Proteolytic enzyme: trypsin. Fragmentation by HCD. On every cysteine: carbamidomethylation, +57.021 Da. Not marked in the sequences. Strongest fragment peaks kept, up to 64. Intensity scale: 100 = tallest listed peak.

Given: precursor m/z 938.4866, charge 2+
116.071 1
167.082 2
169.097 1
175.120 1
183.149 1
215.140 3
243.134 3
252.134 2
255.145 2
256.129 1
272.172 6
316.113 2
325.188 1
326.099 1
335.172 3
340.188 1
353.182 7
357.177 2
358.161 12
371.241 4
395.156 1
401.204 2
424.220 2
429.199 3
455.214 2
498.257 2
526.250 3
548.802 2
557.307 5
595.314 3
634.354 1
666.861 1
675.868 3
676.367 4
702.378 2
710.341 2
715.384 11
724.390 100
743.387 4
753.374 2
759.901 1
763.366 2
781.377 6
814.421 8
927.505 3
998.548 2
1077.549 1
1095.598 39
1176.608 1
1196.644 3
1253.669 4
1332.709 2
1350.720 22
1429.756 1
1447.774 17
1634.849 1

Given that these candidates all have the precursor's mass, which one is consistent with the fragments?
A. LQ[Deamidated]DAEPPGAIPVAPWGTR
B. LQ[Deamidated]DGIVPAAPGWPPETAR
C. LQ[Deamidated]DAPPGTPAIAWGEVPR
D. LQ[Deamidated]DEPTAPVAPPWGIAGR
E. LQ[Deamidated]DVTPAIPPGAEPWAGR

LQ[Deamidated]DAPPGTPAIAWGEVPR, listed as C. Match counts for b and y ions: 7 for A, 5 for B, 21 for C, 4 for D and 4 for E.

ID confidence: 0.99
Assigned peaks: 169.097 int AP, 175.120 y1, 215.140 a2, 243.134 b2, 252.134 int PPG, 255.145 y2-NH3, 256.129 int PGT, 272.172 y2, 316.113 int Q[Deamidated]DA, 353.182 int PPGT, 358.161 b3, 371.241 y3, 401.204 a4, 424.220 int PGTPA, 429.199 b4, 498.257 a5, 526.250 b5, 557.307 y5, 666.861 y13-H2O^2, 675.868 y13^2, 676.367 y13^2 isotope, 715.384 y14-H2O^2, 724.390 y14^2, 743.387 y6, 753.374 a8, 759.901 y15^2, 763.366 b8-H2O, 781.377 b8, 814.421 y7, 927.505 y8, 998.548 y9, 1095.598 y10, 1196.644 y11, 1253.669 y12, 1332.709 y13-H2O, 1350.720 y13, 1429.756 y14-H2O, 1447.774 y14